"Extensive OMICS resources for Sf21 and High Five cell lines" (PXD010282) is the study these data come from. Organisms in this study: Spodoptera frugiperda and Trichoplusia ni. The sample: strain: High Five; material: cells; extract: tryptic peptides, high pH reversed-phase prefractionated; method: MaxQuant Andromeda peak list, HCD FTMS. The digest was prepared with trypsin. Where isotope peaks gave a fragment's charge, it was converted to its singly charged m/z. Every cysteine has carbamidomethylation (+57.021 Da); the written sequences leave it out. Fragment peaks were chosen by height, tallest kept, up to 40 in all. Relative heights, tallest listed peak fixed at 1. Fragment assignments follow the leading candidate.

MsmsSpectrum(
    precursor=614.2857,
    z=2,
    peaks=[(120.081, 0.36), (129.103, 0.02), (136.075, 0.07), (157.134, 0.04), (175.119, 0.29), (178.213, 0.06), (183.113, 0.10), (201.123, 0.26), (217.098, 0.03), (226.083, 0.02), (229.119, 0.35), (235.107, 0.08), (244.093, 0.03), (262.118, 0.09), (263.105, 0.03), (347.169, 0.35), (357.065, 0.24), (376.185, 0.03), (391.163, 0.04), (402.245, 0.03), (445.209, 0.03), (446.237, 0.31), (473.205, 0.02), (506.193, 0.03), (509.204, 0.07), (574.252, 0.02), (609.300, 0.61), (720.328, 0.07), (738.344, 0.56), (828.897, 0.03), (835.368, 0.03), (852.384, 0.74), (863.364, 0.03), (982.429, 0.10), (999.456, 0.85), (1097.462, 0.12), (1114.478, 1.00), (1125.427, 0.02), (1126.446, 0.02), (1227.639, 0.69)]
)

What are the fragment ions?
y1 = 175.119 | y3 = 347.169 | y4 = 446.237 | y5 = 609.300 | y6 = 738.344 | y7 = 852.384 | y8 = 999.456 | y9 = 1114.478 | b2 = 229.119 | b3 = 376.185 | y6-H2O = 720.328 | y8-NH3 = 982.429 | y9-NH3 = 1097.462 | b4-NH3 = 473.205 | a2 = 201.123 | NE-H2O internal = 226.083 | DF-CO internal = 235.107 | NE internal = 244.093 | FN internal = 262.118 | DF internal = 263.105 | FNE internal = 391.163 | DFNE internal = 506.193 | imm. F = 120.081 | imm. Y = 136.075

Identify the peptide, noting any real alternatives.
* IDFNEYVGDR, firm, 99%

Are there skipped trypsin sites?
None.

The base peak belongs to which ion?
Identity of m/z 1114.478: y9 - the last 9 residues (DFNEYVGDR), charge 1+.